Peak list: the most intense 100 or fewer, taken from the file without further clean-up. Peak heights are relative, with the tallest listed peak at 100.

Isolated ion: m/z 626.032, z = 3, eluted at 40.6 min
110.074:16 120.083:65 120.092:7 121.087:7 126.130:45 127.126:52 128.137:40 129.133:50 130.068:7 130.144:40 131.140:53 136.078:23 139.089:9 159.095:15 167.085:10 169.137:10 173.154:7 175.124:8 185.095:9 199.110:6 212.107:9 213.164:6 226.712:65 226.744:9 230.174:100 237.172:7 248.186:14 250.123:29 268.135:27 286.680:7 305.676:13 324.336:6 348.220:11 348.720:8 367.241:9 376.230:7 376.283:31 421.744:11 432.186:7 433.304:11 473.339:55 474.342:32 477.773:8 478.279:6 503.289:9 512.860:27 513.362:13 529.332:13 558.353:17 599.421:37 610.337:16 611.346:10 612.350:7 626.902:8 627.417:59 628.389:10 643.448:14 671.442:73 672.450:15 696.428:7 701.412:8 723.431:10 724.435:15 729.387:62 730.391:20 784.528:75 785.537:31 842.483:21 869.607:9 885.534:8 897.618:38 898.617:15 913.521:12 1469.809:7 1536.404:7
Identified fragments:
* 230.174 = cleaved tag
* 120.083 = Imm-F
* 473.339 = y2
* 131.140 = reporter
* 127.126 = reporter
* 129.133 = reporter
* 126.130 = reporter
* 130.144 = reporter
* 128.137 = reporter
* 474.342 = y2 isotope
* 376.283 = y1
* 610.337 = b3
* 110.074 = Imm-H
* 159.095 = Imm-W
* 643.448 = y4
* 305.676 = b3(2+)
* 611.346 = b3 isotope
* 723.431 = b4
* 367.241 = b1
* 237.172 = y2(2+)
* 121.087 = Imm-F isotope
* 612.350 = b3 2nd isotope
Putative peptide: [TMT6plex]-HWGIFTFDGLPK[TMT6plex] (99%)
PTMs: a TMT 6/10/11-plex tag on the N-terminus and a TMT 6/10/11-plex tag on K12; Monoisotopic mass: 1875.0449 Da; Explained intensity: 42%; Cleavages seen: 6 of 11; Protein: Glucan endo-1,3-beta-glucosidase 6 (At5g58090, Q93Z08); Species: Arabidopsis thaliana

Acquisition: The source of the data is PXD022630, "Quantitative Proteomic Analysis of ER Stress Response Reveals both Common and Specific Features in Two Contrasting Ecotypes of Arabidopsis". The sample was prepared from Arabidopsis thaliana. The peptides result from digestion with trypsin. The peptide ions were fragmented by HCD; the mass spectrometer was Q Exactive.